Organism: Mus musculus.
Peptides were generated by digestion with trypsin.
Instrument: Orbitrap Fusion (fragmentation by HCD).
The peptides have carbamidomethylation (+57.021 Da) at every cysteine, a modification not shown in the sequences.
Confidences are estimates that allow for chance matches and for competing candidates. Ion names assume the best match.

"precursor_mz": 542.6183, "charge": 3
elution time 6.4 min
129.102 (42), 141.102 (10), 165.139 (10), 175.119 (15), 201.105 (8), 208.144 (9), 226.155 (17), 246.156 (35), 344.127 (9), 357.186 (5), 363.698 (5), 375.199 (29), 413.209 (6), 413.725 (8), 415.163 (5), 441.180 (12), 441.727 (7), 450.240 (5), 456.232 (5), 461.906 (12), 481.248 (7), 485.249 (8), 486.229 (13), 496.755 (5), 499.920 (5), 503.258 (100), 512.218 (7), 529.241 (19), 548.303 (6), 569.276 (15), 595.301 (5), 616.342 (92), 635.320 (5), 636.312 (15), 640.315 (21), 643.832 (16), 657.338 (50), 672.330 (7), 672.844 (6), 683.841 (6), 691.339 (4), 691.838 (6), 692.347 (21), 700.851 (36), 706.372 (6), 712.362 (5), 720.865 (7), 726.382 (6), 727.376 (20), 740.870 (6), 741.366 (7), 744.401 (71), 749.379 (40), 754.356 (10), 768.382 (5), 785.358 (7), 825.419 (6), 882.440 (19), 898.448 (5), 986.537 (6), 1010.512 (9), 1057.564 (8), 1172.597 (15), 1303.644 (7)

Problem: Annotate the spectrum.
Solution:
| m/z | ion |
|---|---|
| 175.119 | y1 |
| 208.144 | b2-H2O |
| 226.155 | b2 |
| 246.156 | y2 |
| 344.127 | int. PMD |
| 357.186 | y3-H2O |
| 363.698 | y6-H2O++ |
| 375.199 | y3 |
| 415.163 | int. PMDA |
| 441.180 | int. PPMD |
| 441.727 | b7++ |
| 485.249 | y4-H2O |
| 486.229 | y4-NH3 |
| 496.755 | b8-H2O++ |
| 499.920 | y12+++ |
| 503.258 | y4 |
| 512.218 | int. PPMDA |
| 569.276 | b5 |
| 616.342 | y5 |
| 640.315 | b6 |
| 691.838 | y11-H2O++ |
| 700.851 | y11++ |
| 727.376 | y6-NH3 |
| 740.870 | y12-NH3++ |
| 741.366 | y12-NH3++ 13C |
| 744.401 | y6 |
| 749.379 | y12++ |
| 754.356 | int. PPMDAK(gg) |
| 785.358 | int. PMDAK(gg)Q |
| 882.440 | b7 |
| 986.537 | y7 |
| 1010.512 | b8 |
| 1057.564 | y8 |
| 1172.597 | y9 |
| 1303.644 | y10 |

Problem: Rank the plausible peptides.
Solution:
- KPPMDAK(gg)QIQEAR: 99%